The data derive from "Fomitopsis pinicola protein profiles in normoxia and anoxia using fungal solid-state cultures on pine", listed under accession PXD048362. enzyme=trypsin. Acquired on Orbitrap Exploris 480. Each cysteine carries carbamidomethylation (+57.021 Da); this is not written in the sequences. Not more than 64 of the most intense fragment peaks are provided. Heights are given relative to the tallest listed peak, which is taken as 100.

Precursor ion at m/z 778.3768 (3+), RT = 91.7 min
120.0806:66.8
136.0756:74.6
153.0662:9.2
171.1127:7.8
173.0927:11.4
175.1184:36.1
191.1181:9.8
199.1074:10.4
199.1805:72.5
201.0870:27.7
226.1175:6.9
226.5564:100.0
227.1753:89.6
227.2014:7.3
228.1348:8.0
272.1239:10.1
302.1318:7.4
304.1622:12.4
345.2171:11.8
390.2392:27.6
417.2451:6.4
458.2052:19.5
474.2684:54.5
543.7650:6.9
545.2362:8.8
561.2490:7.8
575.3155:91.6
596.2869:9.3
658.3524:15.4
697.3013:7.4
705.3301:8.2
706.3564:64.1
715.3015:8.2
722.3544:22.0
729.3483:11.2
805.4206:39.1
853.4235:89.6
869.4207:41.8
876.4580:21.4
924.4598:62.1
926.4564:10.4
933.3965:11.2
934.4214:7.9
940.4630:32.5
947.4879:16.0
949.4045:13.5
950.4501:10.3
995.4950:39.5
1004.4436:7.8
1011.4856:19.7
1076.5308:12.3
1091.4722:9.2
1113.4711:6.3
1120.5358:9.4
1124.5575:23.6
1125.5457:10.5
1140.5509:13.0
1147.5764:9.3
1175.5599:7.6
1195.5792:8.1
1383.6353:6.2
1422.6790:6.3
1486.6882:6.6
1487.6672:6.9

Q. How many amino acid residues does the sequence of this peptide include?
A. 21 residues.

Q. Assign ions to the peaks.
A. y1 +R 175.1184, y2 +E 304.1622, y3 +L 417.2451, y4 +G 474.2684, y5 +T 575.3155, y6 +M 706.3564, y7 +F 853.4235, y8 +A 924.4598, y9 +A 995.4950, y11 +AE 1195.5792, b2 +LL 227.1753, b3 +Y 390.2392, b10-H2O 1120.5358, a2 199.1805, internal GL 171.1127, internal TA 173.0927, internal PT 199.1074, internal AE 201.0870, internal AEA 272.1239, imm. F 120.0806, imm. Y 136.0756

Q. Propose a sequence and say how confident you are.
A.
1) LLYPTM[Oxidation]QSSTAEAAFMTGLER (near certain)

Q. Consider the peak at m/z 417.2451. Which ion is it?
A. m/z 417.2451 is identified as y3, representing the last 3 residues (LER), charge 1+.

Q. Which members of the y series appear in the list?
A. y1, y2, y3, y4, y5, y6, y7, y8, y9 and y11.